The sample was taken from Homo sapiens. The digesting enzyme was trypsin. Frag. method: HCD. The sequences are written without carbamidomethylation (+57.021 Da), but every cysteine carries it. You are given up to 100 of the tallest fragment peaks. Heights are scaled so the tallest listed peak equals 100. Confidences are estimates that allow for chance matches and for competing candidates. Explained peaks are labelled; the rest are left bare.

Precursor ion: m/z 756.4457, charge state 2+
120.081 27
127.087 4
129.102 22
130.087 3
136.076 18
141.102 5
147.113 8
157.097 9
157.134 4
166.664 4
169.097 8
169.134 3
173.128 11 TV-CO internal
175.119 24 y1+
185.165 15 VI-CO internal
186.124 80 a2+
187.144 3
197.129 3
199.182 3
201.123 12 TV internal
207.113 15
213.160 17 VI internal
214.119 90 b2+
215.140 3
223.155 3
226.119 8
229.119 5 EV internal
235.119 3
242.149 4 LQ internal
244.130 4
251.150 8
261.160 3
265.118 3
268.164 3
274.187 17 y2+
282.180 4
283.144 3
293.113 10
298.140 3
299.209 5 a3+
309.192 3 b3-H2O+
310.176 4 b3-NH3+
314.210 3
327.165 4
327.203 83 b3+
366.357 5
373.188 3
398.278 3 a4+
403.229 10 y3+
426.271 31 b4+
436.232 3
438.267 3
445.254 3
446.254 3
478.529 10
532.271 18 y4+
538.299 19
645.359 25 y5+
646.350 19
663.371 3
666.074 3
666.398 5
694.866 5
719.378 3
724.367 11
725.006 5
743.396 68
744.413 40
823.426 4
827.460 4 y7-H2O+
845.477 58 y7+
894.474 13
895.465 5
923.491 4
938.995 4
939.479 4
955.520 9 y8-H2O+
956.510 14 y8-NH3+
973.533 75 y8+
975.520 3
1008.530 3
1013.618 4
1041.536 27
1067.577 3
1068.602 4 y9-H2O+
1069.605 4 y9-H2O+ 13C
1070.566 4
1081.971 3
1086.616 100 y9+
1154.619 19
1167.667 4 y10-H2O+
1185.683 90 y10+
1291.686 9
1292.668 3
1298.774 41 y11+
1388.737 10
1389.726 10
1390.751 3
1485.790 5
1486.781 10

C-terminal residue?
It is arginine (R).

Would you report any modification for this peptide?
Yes, the peptide carries deamidation on Q10.

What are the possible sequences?
NVIVLQTVLQ[Deamidated]EVR (confidence 0.99)

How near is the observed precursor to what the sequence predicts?
Error +3.3 ppm vs. calculated m/z 756.4432.

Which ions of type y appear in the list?
y1, y2, y3, y4, y5, y7, y8, y9, y10 and y11.

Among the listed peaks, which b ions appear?
b2, b3 and b4.